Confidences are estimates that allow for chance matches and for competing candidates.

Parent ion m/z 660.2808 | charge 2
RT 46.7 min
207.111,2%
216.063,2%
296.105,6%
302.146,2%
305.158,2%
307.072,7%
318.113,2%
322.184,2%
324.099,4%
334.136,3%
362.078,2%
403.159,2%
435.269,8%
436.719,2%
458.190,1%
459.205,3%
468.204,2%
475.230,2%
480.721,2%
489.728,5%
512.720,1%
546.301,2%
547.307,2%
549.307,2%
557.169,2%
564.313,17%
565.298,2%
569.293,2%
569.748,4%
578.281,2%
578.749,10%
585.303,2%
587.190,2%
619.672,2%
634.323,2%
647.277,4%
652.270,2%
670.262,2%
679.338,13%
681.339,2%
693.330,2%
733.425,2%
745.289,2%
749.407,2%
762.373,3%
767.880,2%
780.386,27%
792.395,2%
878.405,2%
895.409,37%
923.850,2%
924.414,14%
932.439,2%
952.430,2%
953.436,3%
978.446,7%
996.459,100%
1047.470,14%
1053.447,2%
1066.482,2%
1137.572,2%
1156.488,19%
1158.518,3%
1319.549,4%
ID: YC(cam)TDTDELFR - secure, 99%
PTMs: carbamidomethylation on C2
Elemental formula: C56H82N14O21S
Calculated monoisotopic mass: 1318.5500 Da
Precursor mass error: -2.2 ppm
Share of listed intensity explained: 70%
Backbone bonds with an ion: 8 of 9
Measured neutral mass: 1318.547 Da
Identified fragments: a2 (296.105), y2-NH3 (305.158), y2 (322.184), b2 (324.099), y3 (435.269), TDEL internal (459.205), y8-H2O^2 (489.728), y4-H2O (546.301), y4 (564.313), y9-H2O^2 (569.748), y9^2 (578.749), y5 (679.338), y6-H2O (762.373), y6 (780.386), y7 (895.409), y8-H2O (978.446), y8 (996.459), y9 (1156.488), prec (1319.549)

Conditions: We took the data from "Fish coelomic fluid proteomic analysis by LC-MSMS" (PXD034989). Digested with trypsin. Mass spectrometer: timsTOF Pro.